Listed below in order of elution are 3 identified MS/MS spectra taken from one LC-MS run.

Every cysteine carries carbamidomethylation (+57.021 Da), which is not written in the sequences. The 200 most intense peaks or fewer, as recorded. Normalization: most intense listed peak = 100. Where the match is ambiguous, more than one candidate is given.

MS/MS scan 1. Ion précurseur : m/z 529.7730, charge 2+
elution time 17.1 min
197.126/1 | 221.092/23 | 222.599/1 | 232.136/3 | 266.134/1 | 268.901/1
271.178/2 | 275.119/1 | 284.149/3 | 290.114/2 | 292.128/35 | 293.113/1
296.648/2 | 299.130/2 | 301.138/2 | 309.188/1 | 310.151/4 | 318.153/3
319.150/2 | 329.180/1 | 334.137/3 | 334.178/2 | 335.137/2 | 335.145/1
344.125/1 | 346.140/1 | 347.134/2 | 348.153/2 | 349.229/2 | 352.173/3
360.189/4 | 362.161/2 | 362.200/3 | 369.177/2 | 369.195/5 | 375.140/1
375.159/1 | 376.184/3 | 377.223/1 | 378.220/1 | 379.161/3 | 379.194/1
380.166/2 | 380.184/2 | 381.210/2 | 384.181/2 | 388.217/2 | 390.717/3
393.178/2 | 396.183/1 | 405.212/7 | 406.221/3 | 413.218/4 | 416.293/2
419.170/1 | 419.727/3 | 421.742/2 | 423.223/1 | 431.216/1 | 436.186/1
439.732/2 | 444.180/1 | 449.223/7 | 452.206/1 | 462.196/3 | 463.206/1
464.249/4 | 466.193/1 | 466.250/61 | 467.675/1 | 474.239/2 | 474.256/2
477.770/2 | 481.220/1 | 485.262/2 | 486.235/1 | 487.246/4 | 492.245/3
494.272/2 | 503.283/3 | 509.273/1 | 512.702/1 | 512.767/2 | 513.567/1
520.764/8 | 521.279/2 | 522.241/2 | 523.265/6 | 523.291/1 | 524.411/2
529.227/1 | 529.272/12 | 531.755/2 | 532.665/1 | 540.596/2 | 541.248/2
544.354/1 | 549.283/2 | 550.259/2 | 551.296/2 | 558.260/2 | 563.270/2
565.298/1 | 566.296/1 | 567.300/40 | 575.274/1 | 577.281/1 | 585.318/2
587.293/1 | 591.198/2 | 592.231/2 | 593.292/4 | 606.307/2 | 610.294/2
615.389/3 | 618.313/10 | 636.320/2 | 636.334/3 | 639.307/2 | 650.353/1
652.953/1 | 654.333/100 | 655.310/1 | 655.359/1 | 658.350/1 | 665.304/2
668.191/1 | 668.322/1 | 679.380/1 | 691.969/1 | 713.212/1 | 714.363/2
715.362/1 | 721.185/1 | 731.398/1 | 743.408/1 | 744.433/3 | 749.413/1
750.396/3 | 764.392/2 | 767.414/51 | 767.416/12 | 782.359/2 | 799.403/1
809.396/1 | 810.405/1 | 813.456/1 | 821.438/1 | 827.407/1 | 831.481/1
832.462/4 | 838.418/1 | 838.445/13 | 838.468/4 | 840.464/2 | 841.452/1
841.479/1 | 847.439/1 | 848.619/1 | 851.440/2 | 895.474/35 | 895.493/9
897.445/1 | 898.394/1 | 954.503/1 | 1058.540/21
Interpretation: YGALSTPHGR
Match probability: 99%
Backbone bonds with an ion: 8 of 9
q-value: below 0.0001
Source protein: histidine kinase (CCNA_03143, A0A0H3CBI6)
Protein's organism: Caulobacter vibrioides
Order not shown by the fragments: G9-R10
Matched peaks:
- 654.333: y6
- 466.250: y4
- 567.300: y5
- 292.128: b3
- 895.474: y9
- 221.092: b2
- 1058.540: precursor
- 838.445: y8
- 767.416: y7
- 520.764: precursor-H2O²⁺
- 405.212: b4
- 449.223: y4-NH3
- 369.195: y3
- 593.292: b6
- 464.249: a5
- 419.727: y8²⁺
- 750.396: y7-NH3
- 284.149: y5²⁺
- 492.245: b5
- 352.173: y3-NH3
- 232.136: y2
- 439.732: y9-NH3²⁺
- 549.283: y5-H2O
- 474.239: b5-H2O
- 636.320: y6-H2O
- 319.150: y6-NH3²⁺
- 749.413: y7-H2O
- 329.180: internal GALS
- 827.407: b8
- 575.274: b6-H2O
- 565.298: a6
- 809.396: b8-H2O
- 799.403: a8
- 810.405: b8-H2O 13C

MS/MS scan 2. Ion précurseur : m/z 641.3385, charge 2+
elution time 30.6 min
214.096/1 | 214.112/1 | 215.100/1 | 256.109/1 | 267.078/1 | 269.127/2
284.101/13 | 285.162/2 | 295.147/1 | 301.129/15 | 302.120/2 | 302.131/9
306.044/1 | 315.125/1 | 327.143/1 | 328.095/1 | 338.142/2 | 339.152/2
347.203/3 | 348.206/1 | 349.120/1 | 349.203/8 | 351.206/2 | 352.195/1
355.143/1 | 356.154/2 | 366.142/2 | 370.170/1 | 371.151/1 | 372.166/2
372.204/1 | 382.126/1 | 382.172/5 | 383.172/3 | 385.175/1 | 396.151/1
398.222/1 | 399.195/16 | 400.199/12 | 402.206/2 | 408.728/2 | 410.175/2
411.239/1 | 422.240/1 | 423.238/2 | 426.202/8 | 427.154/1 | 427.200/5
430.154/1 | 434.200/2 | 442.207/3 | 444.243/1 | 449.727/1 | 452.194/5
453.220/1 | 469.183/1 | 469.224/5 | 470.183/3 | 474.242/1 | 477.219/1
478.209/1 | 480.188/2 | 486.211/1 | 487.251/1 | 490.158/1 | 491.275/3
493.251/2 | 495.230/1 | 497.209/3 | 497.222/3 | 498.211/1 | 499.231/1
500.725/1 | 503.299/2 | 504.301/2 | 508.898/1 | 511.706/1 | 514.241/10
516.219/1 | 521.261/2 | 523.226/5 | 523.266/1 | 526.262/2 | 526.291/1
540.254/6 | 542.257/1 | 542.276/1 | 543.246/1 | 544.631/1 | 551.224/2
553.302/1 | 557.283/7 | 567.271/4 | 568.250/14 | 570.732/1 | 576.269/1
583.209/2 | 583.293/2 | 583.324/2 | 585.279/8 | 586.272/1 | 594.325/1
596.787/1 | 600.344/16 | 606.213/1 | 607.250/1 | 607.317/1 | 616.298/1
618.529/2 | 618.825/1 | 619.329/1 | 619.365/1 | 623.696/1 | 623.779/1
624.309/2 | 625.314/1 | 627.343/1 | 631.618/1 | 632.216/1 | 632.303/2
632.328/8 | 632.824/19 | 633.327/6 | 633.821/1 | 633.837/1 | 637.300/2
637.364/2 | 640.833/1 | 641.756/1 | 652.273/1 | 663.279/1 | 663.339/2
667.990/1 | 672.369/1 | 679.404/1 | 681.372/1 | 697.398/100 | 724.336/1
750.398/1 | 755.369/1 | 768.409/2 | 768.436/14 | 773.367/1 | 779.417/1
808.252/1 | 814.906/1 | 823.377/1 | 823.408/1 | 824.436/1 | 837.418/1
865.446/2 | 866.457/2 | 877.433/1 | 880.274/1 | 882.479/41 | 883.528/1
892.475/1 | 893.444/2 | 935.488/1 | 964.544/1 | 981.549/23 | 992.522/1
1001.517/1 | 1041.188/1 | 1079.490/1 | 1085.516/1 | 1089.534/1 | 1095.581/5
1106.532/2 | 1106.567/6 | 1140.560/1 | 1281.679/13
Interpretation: WNVNAPPGVATR
Match probability: 99%
Backbone bonds with an ion: 7 of 11
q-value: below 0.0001
Source protein: TolB protein (CCNA_00115, A0A0H3C2S9)
Protein's organism: Caulobacter vibrioides
Order not shown by the fragments: P7-V9, A10-R12
Matched peaks:
- 697.398: y7
- 882.479: y9
- 981.549: y10
- 632.824: precursor-NH3²⁺
- 399.195: internal NVNA
- 600.344: y6
- 301.129: b2
- 768.436: y8
- 568.250: b5-NH3
- 284.101: b2-NH3
- 514.241: b4
- 585.279: b5
- 632.328: precursor-H2O²⁺
- 349.203: y7²⁺
- 557.283: a5
- 633.327: precursor-NH3²⁺ 13C
- 1095.581: y11
- 567.271: b5-H2O
- 497.209: b4-NH3
- 491.275: y10²⁺
- 347.203: y3
- 865.446: y9-NH3
- 583.324: y6-NH3
- 498.211: b4-NH3 13C
- 422.240: internal PPGVA
- 348.206: y3 13C
- 372.204: a3

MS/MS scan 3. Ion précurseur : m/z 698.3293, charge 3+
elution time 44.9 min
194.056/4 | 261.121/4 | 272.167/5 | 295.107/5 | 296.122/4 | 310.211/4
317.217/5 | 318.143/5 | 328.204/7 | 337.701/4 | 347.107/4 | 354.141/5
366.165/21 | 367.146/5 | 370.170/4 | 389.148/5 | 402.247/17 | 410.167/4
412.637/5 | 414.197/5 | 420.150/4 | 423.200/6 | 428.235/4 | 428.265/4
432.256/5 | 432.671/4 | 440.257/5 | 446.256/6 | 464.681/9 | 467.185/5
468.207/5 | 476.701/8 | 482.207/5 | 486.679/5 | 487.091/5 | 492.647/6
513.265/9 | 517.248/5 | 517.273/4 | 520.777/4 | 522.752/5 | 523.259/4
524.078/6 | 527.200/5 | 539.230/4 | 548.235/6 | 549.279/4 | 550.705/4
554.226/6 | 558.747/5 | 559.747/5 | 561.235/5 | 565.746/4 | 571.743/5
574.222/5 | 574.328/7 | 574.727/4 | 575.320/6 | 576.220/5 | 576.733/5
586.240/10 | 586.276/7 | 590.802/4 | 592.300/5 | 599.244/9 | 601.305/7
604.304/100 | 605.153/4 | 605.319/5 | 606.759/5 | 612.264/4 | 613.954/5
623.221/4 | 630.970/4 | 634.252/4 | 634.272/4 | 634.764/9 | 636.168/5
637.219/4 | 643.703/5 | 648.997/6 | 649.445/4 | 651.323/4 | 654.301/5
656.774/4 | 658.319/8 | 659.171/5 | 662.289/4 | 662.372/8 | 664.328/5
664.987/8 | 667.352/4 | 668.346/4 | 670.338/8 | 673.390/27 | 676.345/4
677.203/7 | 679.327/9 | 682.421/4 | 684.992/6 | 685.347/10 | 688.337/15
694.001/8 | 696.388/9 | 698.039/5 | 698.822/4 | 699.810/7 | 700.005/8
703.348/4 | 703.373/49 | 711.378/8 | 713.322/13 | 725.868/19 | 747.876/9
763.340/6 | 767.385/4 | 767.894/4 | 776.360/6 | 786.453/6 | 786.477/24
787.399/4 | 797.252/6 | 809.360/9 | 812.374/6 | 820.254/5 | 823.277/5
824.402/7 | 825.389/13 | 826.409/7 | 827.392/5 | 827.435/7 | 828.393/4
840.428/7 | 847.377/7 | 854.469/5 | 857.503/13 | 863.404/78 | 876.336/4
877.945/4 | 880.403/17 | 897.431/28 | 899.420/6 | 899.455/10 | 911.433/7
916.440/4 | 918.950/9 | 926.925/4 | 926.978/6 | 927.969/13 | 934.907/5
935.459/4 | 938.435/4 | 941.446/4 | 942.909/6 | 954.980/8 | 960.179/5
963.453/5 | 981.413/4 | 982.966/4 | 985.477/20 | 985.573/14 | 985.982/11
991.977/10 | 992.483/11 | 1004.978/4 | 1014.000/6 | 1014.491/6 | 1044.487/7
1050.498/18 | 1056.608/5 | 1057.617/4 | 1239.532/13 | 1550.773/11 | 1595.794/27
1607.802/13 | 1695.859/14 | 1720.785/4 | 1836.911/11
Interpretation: DPTVENGLAFWCVSDNLR
Match probability: 99%
Backbone bonds with an ion: 10 of 17
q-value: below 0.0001
Source protein: Aspartate-semialdehyde dehydrogenase (asd, A0A0H3C356)
Protein's organism: Caulobacter vibrioides
Order not shown by the fragments: D1-E5, N6-G7, N16-R18
Matched peaks:
- 604.304: y5
- 863.404: y7
- 703.373: y6
- 897.431: b9
- 402.247: y3
- 880.403: b9-NH3
- 713.322: b7
- 809.360: b8-NH3
- 1044.487: b10
- 826.409: b8
- 423.200: y7-H2O²⁺
- 776.360: y13²⁺
- 414.197: internal ENGL
- 517.273: y4
- 296.122: b3-H2O

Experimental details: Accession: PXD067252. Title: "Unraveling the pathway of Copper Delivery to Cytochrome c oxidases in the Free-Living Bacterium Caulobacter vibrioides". The sample is from Caulobacter vibrioides NA1000. Digestion: trypsin. The mass spectrometer used for acquisition was timsTOF Pro.